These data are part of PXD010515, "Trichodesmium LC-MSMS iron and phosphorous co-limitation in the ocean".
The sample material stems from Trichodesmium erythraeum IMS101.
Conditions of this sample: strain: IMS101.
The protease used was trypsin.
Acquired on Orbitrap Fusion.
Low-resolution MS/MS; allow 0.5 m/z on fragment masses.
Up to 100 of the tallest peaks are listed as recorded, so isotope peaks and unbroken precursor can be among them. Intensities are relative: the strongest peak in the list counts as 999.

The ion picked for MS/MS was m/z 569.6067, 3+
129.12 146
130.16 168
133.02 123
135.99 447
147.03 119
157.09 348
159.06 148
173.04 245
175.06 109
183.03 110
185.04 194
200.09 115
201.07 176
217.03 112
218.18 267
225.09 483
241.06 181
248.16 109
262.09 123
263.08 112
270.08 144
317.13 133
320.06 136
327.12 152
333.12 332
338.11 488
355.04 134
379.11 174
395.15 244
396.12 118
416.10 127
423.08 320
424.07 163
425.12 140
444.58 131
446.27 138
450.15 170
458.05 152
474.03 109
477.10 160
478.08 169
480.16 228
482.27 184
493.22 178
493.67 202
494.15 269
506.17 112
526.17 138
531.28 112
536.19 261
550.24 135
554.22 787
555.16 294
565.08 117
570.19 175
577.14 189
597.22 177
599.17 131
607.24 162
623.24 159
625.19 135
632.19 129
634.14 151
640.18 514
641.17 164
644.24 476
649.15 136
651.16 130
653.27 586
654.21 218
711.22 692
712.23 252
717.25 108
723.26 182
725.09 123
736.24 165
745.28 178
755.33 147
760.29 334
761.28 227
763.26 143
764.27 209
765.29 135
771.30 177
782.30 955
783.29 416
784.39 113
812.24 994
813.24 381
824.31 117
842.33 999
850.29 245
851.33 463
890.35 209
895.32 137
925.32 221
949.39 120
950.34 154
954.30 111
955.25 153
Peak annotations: 147.03 -> y1 +K | 218.18 -> y2 +A | 333.12 -> y3 +D | 480.16 -> y4 +F | 640.18 -> y5 +C[Carbamidomethyl] | 711.22 -> y6 +A | 812.24 -> y7 +T | 925.32 -> y8 +I | 225.09 -> b2 +SH | 338.11 -> b3 +L | 554.22 -> b5 +SE | 653.27 -> b6 +V | 327.12 -> b6^2+ | 782.30 -> b7 +E | 895.32 -> b8 +I | 745.28 -> b13^2+ | 200.09 -> y2-H2O | 201.07 -> y2-NH3 | 623.24 -> y5-NH3 | 536.19 -> b5-H2O | 555.16 -> b5 13C | 641.17 -> y5 13C | 654.21 -> b6 13C | 712.23 -> y6 13C | 783.29 -> b7 13C | 813.24 -> y7 13C
Best match: SHLSEVEITAC[Carbamidomethyl]FDAK
P(correct): 0.99
Matched intensity: 41%; Bond coverage: 12 of 14; From protein: Adenylosuccinate lyase (Tery_4169, Q10X49); Position in protein: 402-416; Organism: Trichodesmium erythraeum